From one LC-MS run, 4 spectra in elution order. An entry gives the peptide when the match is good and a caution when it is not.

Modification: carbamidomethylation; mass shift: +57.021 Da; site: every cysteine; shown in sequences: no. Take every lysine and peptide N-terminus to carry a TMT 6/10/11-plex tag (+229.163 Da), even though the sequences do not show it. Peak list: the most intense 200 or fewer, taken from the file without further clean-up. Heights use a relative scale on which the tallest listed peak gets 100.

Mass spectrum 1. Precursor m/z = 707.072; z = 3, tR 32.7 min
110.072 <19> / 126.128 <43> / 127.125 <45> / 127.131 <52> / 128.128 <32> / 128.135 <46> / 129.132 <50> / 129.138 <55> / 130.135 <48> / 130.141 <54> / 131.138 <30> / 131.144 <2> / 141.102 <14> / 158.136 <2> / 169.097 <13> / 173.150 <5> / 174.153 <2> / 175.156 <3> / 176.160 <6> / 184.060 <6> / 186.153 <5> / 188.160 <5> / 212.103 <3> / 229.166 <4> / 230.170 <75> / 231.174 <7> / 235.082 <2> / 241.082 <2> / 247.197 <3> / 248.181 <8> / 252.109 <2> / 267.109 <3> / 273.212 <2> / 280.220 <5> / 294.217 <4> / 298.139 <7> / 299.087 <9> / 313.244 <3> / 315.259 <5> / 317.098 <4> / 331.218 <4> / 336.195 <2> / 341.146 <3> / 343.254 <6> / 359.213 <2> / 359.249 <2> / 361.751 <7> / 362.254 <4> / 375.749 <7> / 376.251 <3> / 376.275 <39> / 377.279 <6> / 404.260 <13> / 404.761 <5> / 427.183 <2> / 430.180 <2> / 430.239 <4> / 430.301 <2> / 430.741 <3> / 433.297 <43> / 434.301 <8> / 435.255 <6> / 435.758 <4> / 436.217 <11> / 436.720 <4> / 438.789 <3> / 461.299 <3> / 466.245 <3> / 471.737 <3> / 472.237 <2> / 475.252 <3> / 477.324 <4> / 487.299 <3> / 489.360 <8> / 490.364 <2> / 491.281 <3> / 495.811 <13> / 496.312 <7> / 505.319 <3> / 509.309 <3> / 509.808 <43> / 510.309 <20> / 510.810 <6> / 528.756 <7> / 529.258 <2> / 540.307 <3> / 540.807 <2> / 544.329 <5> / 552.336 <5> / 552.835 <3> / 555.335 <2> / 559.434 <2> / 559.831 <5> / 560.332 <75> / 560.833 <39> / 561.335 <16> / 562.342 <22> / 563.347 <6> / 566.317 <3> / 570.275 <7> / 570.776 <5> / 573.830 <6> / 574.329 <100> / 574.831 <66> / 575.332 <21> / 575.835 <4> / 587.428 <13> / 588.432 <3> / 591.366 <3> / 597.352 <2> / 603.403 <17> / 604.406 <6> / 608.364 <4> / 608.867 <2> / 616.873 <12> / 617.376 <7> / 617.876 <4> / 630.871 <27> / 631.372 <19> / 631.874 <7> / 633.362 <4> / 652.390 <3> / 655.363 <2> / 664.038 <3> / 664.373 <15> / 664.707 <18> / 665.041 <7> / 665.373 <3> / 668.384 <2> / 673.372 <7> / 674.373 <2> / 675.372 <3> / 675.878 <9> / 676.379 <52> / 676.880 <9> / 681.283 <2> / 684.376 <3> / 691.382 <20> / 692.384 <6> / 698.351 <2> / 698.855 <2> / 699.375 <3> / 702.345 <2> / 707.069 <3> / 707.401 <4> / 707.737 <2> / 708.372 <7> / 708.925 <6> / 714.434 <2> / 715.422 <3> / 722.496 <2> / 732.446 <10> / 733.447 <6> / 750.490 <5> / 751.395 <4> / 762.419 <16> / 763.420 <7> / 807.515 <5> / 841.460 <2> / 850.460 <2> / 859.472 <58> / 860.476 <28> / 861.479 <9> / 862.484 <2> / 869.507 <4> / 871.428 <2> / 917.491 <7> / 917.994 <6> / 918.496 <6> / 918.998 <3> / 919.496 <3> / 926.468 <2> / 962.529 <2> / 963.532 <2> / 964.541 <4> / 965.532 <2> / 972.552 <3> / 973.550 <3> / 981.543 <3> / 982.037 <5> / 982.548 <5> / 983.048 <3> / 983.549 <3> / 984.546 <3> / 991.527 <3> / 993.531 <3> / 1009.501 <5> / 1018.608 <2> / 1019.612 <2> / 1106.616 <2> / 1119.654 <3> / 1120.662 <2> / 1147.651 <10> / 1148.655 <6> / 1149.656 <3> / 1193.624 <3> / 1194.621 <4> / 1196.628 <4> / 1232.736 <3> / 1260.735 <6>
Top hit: KYGPNELPAEEGK - near certain
Explained intensity: 64% | Bond coverage: 11 of 12 | Observed mass: 2118.194 Da
Matched peaks: 126.13 (reporter ion), 127.13 (reporter ion), 127.13 (reporter ion), 128.13 (reporter ion), 128.14 (reporter ion), 129.13 (reporter ion), 129.14 (reporter ion), 130.14 (reporter ion), 130.14 (reporter ion), 131.14 (reporter ion), 131.14 (reporter ion), 141.10 (int. PA-CO), 169.10 (int. PA), 212.10 (int. PN), 230.17 (intact tag), 231.17 (intact tag M+1), 294.22 (b1(2+)), 298.14 (int. PAE), 341.15 (int. PNE), 359.25 (y1-NH3), 375.75 (b2(2+)), 376.25 (b2(2+) M+1), 376.28 (y1), 377.28 (y1 M+1), 404.26 (b3(2+)), 404.76 (b3(2+) M+1), 427.18 (int. PAEE), 430.24 (y6(2+)), 430.74 (y6(2+) M+1), 433.30 (y2), 434.30 (y2 M+1), 509.81 (b5(2+)), 510.31 (b5(2+) M+1), 510.81 (b5(2+) M+2), 544.33 (y3-H2O), 559.43 (a1), 562.34 (y3), 563.35 (y3 M+1), 574.33 (b6(2+)), 574.83 (b6(2+) M+1), 575.33 (b6(2+) M+2), 575.84 (b6(2+) M+3), 587.43 (b1), 588.43 (b1 M+1), 630.87 (b7(2+)), 631.37 (b7(2+) M+1), 631.87 (b7(2+) M+2), 673.37 (y4-H2O), 674.37 (y4-H2O M+1), 691.38 (y4), 692.38 (y4 M+1), 707.07 (parent(3+)), 707.40 (parent(3+) M+1), 707.74 (parent(3+) M+2), 722.50 (a2), 750.49 (b2), 762.42 (y5), 763.42 (y5 M+1), 807.52 (b3), 841.46 (y6-H2O), 859.47 (y6), 860.48 (y6 M+1), 861.48 (y6 M+2), 862.48 (y6 M+3), 972.55 (y7), 973.55 (y7 M+1), 1018.61 (b5), 1019.61 (b5 M+1), 1119.65 (a6), 1120.66 (a6 M+1), 1147.65 (b6), 1148.66 (b6 M+1), 1149.66 (b6 M+2), 1232.74 (a7), 1260.74 (b7)

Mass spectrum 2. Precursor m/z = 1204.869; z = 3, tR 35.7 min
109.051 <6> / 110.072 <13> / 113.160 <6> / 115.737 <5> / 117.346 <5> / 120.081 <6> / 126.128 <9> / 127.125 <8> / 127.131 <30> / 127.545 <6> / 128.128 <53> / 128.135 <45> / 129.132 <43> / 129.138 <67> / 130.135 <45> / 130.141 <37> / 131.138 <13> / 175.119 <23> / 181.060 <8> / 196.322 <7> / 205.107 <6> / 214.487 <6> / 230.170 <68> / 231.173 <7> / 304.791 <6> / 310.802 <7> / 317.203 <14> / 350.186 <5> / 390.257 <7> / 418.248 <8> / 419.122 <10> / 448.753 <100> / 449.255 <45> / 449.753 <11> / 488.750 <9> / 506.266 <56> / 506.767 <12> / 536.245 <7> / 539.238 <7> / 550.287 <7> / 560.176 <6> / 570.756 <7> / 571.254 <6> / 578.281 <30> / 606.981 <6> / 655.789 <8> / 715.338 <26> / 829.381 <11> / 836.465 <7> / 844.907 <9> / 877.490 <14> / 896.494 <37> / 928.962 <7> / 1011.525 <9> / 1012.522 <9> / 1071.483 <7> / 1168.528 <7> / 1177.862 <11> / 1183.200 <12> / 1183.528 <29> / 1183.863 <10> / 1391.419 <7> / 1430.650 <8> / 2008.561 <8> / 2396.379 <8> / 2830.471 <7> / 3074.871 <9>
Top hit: STCHNQNSM[Oxidation]SICEEFSQQADDKGCFR at M+2 - very likely
Explained intensity: 78% | Bond coverage: 10 of 25 | Observed mass: 3611.585 Da (M+2 peak)
Matched peaks: 110.07 (H immonium), 120.08 (F immonium), 126.13 (reporter ion), 127.13 (reporter ion), 127.13 (reporter ion), 128.13 (reporter ion), 128.14 (reporter ion), 129.13 (reporter ion), 129.14 (reporter ion), 130.14 (reporter ion), 130.14 (reporter ion), 131.14 (reporter ion), 175.12 (y1), 230.17 (intact tag), 231.17 (intact tag M+1), 317.20 (b1), 390.26 (a2), 418.25 (b2), 419.12 (int. CEE), 448.75 (y5(2+)), 449.26 (y5(2+) M+1), 449.75 (y5(2+) M+2), 506.27 (y6(2+)), 506.77 (y6(2+) M+1), 536.25 (b7(2+)), 539.24 (y4), 550.29 (a3), 570.76 (b8-H2O(2+)), 571.25 (b8-H2O(2+) M+1), 578.28 (b3), 715.34 (b4), 829.38 (b5), 896.49 (y5), 1011.53 (y6), 1012.52 (y6 M+1), 1071.48 (b7)

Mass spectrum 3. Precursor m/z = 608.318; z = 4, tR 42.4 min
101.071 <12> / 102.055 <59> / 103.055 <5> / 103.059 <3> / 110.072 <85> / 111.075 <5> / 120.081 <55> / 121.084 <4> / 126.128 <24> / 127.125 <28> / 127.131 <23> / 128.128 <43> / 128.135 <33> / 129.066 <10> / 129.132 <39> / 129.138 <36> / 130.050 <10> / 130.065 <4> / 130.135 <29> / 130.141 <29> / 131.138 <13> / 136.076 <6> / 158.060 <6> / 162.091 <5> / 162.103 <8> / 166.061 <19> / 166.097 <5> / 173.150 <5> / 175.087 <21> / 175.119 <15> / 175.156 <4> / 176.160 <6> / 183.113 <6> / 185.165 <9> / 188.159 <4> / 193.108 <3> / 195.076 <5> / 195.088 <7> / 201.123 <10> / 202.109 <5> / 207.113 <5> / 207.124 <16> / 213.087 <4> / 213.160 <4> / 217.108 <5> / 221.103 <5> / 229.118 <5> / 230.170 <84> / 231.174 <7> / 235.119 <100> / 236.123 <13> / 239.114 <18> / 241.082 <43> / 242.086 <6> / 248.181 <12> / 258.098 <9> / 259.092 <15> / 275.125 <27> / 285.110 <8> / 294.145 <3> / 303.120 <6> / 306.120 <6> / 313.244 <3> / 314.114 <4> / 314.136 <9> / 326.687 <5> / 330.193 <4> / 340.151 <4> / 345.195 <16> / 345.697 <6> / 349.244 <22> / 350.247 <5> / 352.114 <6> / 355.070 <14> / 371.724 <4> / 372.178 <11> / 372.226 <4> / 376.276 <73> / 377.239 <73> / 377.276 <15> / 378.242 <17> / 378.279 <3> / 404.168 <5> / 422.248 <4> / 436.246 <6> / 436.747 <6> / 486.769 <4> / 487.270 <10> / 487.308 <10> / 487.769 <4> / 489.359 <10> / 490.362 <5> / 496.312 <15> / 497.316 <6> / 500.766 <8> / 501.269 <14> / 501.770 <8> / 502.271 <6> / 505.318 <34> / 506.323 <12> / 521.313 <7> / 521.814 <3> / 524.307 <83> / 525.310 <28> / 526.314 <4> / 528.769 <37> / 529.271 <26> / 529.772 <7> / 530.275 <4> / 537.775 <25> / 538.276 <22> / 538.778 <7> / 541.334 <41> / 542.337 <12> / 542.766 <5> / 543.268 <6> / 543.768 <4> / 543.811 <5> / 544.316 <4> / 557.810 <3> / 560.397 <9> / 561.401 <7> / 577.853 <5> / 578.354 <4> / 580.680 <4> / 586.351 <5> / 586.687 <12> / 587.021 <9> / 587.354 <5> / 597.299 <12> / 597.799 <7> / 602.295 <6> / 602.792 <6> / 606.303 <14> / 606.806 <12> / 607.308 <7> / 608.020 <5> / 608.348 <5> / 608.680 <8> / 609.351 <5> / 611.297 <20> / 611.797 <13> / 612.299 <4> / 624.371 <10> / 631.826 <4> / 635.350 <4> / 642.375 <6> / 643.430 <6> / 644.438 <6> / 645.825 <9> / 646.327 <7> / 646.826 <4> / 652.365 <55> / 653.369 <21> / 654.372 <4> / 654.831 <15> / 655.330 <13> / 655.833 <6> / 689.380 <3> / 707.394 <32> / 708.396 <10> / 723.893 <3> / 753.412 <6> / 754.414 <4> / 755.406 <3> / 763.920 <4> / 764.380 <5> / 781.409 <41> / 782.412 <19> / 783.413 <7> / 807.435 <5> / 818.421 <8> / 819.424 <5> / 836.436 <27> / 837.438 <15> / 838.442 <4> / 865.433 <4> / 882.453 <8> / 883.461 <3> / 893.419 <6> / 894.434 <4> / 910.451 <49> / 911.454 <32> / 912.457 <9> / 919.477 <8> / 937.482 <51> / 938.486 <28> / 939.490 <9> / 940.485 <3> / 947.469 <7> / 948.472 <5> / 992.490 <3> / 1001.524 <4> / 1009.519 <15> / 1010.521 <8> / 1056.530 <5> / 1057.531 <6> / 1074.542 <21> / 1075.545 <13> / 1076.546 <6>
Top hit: FFQEEVIPHHTEW[Oxidation]EK - likely
Observed mass: 2429.243 Da
Matched peaks: 101.07 (Q immonium), 102.06 (E immonium), 103.06 (E immonium M+1), 110.07 (H immonium), 111.08 (H immonium M+1), 120.08 (F immonium), 121.08 (F immonium M+1), 126.13 (reporter ion), 127.13 (reporter ion), 127.13 (reporter ion), 128.13 (reporter ion), 128.14 (reporter ion), 129.13 (reporter ion), 129.14 (reporter ion), 130.14 (reporter ion), 130.14 (reporter ion), 131.14 (reporter ion), 185.17 (int. VI-CO), 201.12 (int. EV-CO), 207.12 (int. PH-CO), 213.16 (int. VI), 221.10 (int. HT-H2O), 229.12 (int. EV), 230.17 (intact tag), 231.17 (intact tag M+1), 235.12 (int. PH), 236.12 (int. PH M+1), 239.11 (int. HT), 241.08 (int. EE-H2O), 242.09 (int. EE-H2O M+1), 259.09 (int. EE), 275.13 (int. HH), 345.20 (y3-H2O(2+)), 345.70 (y3-H2O(2+) M+1), 349.24 (a1), 350.25 (a1 M+1), 372.18 (int. PHH), 376.28 (y1), 377.24 (b1), 377.28 (y1 M+1), 378.24 (b1 M+1), 378.28 (y1 M+2), 487.31 (y2-H2O), 496.31 (a2), 497.32 (a2 M+1), 505.32 (y2), 506.32 (y2 M+1), 524.31 (b2), 525.31 (b2 M+1), 526.31 (b2 M+2), 528.77 (y6-H2O(2+)), 529.27 (y6-H2O(2+) M+1), 529.77 (y6-H2O(2+) M+2), 530.28 (y6-H2O(2+) M+3), 537.78 (y6(2+)), 538.28 (y6(2+) M+1), 538.78 (y6(2+) M+2), 597.30 (y7-H2O(2+)), 597.80 (y7-H2O(2+) M+1), 606.30 (y7(2+)), 606.81 (y7(2+) M+1), 607.31 (y7(2+) M+2), 624.37 (a3), 645.83 (y8-H2O(2+)), 646.33 (y8-H2O(2+) M+1), 646.83 (y8-H2O(2+) M+2), 652.37 (b3), 653.37 (b3 M+1), 654.37 (b3 M+2), 654.83 (y8(2+)), 655.33 (y8(2+) M+1), 655.83 (y8(2+) M+2), 689.38 (y3-H2O), 707.39 (y3), 708.40 (y3 M+1), 753.41 (a4), 754.41 (a4 M+1), 764.38 (b4-NH3), 781.41 (b4), 782.41 (b4 M+1), 783.41 (b4 M+2), 818.42 (y4-H2O), 819.42 (y4-H2O M+1), 836.44 (y4), 837.44 (y4 M+1), 838.44 (y4 M+2), 882.45 (a5), 883.46 (a5 M+1), 893.42 (b5-NH3), 910.45 (b5), 911.45 (b5 M+1), 912.46 (b5 M+2), 919.48 (y5-H2O), 937.48 (y5), 938.49 (y5 M+1), 939.49 (y5 M+2), 992.49 (b6-NH3), 1009.52 (b6), 1010.52 (b6 M+1), 1056.53 (y6-H2O), 1057.53 (y6-H2O M+1), 1074.54 (y6), 1075.55 (y6 M+1), 1076.55 (y6 M+2)

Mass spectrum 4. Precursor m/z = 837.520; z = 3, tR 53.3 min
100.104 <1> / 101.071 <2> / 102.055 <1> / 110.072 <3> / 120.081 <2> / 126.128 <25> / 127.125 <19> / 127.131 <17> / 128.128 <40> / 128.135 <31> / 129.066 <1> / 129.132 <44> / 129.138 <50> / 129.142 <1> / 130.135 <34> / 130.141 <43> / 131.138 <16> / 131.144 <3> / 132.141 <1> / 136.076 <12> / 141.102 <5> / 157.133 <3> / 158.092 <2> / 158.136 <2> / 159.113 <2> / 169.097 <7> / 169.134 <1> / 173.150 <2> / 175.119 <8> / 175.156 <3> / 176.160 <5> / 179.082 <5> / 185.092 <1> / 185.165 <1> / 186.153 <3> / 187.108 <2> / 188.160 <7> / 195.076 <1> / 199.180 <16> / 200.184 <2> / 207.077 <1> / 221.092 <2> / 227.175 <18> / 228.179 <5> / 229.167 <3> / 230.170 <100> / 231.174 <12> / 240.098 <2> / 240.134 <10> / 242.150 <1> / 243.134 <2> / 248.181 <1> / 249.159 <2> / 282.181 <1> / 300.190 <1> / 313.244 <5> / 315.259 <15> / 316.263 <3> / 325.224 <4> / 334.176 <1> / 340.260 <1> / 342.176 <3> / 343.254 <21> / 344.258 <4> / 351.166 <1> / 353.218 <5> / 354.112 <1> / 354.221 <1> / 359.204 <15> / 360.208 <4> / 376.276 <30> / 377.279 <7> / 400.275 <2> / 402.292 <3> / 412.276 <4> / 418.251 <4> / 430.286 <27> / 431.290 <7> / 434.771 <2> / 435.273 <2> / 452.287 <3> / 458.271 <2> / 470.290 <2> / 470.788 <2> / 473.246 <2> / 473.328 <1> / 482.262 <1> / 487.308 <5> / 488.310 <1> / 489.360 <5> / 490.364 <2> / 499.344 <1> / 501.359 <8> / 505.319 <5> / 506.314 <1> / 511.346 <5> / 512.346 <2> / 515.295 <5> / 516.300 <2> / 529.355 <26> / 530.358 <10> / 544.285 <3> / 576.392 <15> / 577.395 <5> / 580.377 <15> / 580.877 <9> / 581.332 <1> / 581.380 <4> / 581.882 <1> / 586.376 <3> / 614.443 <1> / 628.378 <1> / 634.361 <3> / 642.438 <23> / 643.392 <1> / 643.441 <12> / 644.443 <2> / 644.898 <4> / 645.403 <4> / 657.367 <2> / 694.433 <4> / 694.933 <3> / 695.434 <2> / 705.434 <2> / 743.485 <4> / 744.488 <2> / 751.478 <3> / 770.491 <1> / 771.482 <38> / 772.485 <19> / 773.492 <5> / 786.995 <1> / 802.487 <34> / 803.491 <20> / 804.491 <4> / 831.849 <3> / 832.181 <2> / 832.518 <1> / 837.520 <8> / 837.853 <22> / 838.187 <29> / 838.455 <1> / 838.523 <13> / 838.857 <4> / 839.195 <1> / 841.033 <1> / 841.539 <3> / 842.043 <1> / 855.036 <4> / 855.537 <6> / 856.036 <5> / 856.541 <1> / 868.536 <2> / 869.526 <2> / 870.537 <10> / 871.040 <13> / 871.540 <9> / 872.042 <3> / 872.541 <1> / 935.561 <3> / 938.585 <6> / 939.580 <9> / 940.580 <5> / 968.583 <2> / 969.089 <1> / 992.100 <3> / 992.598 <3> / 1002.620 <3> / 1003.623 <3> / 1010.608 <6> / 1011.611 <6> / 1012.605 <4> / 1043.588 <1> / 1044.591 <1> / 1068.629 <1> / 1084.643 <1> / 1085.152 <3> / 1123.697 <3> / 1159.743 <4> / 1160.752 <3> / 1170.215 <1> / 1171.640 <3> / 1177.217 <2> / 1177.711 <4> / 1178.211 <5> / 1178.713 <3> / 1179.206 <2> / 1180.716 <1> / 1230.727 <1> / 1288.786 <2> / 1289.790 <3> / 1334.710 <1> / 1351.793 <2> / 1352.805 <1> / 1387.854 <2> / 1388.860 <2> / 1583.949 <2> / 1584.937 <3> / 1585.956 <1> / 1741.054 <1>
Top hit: LSVLEPAAIVEKPESIK - near certain
Explained intensity: 80% | Bond coverage: 16 of 16 | Observed mass: 2509.538 Da
Matched peaks: 102.06 (E immonium), 126.13 (reporter ion), 127.13 (reporter ion), 127.13 (reporter ion), 128.13 (reporter ion), 128.14 (reporter ion), 129.13 (reporter ion), 129.14 (reporter ion), 129.14 (reporter ion), 130.14 (reporter ion), 130.14 (reporter ion), 131.14 (reporter ion), 131.14 (reporter ion), 132.14 (reporter ion M+1), 141.10 (int. PA-CO), 159.11 (int. SV-CO), 169.10 (int. PA), 187.11 (int. SV), 230.17 (intact tag), 231.17 (intact tag M+1), 240.13 (int. PAA), 243.13 (int. LE), 282.18 (int. SVL-H2O), 300.19 (int. SVL), 315.26 (a1), 316.26 (a1 M+1), 343.25 (b1), 344.26 (b1 M+1), 353.22 (y4(2+)), 376.28 (y1), 377.28 (y1 M+1), 402.29 (a2), 412.28 (b2-H2O), 430.29 (b2), 431.29 (b2 M+1), 452.29 (int. PAAIV), 487.31 (int. EK), 488.31 (int. EK M+1), 489.36 (y2), 490.36 (y2 M+1), 501.36 (a3), 511.35 (b3-H2O), 512.35 (b3-H2O M+1), 529.36 (b3), 530.36 (b3 M+1), 576.39 (y3), 577.40 (y3 M+1), 580.38 (y6(2+)), 580.88 (y6(2+) M+1), 581.33 (int. PAAIVE), 581.38 (y6(2+) M+2), 581.88 (y6(2+) M+3), 586.38 (int. VEK), 614.44 (a4), 642.44 (b4), 643.44 (b4 M+1), 644.44 (b4 M+2), 644.90 (y7(2+)), 645.40 (y7(2+) M+1), 694.43 (y8(2+)), 694.93 (y8(2+) M+1), 695.43 (y8(2+) M+2), 705.43 (y4), 743.49 (a5), 744.49 (a5 M+1), 771.48 (b5), 772.49 (b5 M+1), 773.49 (b5 M+2), 802.49 (y5), 803.49 (y5 M+1), 804.49 (y5 M+2), 831.85 (parent-NH3(3+)), 832.18 (parent-NH3(3+) M+1), 832.52 (parent-NH3(3+) M+2), 837.52 (parent(3+)), 837.85 (parent(3+) M+1), 838.19 (parent(3+) M+2), 838.52 (parent(3+) M+3), 855.04 (b12(2+)), 855.54 (b12(2+) M+1), 856.04 (b12(2+) M+2), 856.54 (b12(2+) M+3), 868.54 (b6), 870.54 (y12(2+)), 871.04 (y12(2+) M+1), 871.54 (y12(2+) M+2), 872.04 (y12(2+) M+3), 939.58 (b7), 940.58 (b7 M+1), 1010.61 (b8), 1011.61 (b8 M+1), 1012.61 (b8 M+2), 1084.64 (y16(2+)), 1123.70 (b9), 1159.74 (y6), 1160.75 (y6 M+1), 1288.79 (y7), 1289.79 (y7 M+1), 1351.79 (b11), 1352.81 (b11 M+1), 1387.85 (y8), 1388.86 (y8 M+1)

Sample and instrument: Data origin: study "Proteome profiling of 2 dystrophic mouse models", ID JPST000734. Taxon: Mus musculus. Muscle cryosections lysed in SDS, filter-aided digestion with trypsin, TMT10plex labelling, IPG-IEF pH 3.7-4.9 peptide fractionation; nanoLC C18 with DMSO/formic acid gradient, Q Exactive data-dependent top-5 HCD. Sample conditions: strain: C57BL/6 background; material: tibialis anterior muscle; health: mixed: healthy and Duchenne muscular dystrophy models; multiplexed genotypes: wild type, mdx, mdx52 (3 mice each); fraction: IEF fraction 72. Protease for the digest: trypsin. Acquired on Q Exactive with HCD.